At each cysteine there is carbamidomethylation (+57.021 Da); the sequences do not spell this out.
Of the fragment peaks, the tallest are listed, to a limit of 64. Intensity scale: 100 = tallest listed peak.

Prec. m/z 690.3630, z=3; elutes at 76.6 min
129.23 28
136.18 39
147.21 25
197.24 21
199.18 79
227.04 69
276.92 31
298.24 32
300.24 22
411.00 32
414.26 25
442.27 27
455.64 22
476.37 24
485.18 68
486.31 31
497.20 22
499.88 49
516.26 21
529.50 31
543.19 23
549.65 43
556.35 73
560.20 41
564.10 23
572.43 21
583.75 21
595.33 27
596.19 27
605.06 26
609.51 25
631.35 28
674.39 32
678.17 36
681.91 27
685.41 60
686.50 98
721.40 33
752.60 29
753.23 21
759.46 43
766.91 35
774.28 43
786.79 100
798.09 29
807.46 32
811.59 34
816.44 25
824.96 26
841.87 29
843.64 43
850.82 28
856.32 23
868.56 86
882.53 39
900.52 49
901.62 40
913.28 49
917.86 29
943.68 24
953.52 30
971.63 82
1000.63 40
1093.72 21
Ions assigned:
485.18  y4
556.35  y5
685.41  y6
843.64  y8
900.52  y9
971.63  y10
227.04  b2
298.24  b3
868.56  b9
841.87  b18++
605.06  b13-H2O++
199.18  a2
Call: LIALGDADVMVAGGTEAPVNR, confident
PTMs: none
Chemical formula: C88H149N25O30S
Monoisotopic mass: 2068.0623 Da
Mass error: +2.4 ppm
Backbone bonds with an ion: 10 of 20
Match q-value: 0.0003
Neutral mass: 2068.067 Da
Order not fixed by the main ion series: L4-V9, M10-V11, G14-T15, V19-R21

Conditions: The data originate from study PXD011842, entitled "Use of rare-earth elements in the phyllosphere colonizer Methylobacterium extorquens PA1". Sampled organism(s): Methylorubrum extorquens PA1. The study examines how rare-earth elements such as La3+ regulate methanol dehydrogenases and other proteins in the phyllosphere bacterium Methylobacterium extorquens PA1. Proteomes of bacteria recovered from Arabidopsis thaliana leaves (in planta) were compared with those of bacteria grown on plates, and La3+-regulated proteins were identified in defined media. Recorded for this sample: strain: PA1; material: bacterial cells. Protease for the digest: trypsin. The spectra come from Orbitrap Fusion, and fragmentation was by HCD. Fragment tolerance: 0.5 m/z.